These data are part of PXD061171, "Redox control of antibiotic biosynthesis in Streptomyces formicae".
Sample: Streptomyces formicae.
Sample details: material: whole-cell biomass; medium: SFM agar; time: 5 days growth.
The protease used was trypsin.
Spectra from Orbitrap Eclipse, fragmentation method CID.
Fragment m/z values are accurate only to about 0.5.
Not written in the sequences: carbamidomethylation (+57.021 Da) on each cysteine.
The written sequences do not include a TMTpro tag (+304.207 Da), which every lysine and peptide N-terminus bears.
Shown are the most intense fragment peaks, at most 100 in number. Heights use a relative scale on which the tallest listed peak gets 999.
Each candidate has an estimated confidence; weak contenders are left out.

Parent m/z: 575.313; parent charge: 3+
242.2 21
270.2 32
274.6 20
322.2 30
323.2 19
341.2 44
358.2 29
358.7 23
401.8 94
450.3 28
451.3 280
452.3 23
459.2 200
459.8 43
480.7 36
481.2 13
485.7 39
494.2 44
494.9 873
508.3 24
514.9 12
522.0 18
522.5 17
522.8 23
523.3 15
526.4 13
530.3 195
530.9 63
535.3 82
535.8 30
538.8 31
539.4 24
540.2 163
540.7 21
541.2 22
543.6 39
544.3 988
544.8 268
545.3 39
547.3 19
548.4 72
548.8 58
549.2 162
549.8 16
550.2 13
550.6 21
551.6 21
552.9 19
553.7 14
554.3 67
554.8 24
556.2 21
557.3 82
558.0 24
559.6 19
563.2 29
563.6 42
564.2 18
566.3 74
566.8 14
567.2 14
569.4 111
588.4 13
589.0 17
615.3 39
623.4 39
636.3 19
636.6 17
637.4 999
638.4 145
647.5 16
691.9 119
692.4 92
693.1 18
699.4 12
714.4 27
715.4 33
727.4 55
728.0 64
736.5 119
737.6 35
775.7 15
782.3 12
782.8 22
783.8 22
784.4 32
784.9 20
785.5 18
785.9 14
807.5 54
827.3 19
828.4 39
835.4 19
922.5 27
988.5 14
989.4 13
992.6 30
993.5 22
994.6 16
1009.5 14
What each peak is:
- 451.3: y1 +K
- 637.4: y2 +W
- 736.5: y3 +V
- 807.5: y4 +A
- 922.5: y5 +D
- 715.4: b4
- 401.8: b5(2+) +S
- 459.2: b6(2+) +D
- 494.9: b7(2+) +A
- 544.3: b8(2+) +V
- 535.3: b8-H2O(2+)
- 569.4: precursor-H2O(3+)
- 452.3: y1+i
- 737.6: y3+i
Putative peptide: GSEHSDAVWK
Match confidence: confident, 99%
PTMs: only the fixed ones | Share of listed intensity explained: 54% | Backbone bonds with an ion: 6 of 9 | Organism: Streptomyces formicae | Neutral mass: 1722.917 Da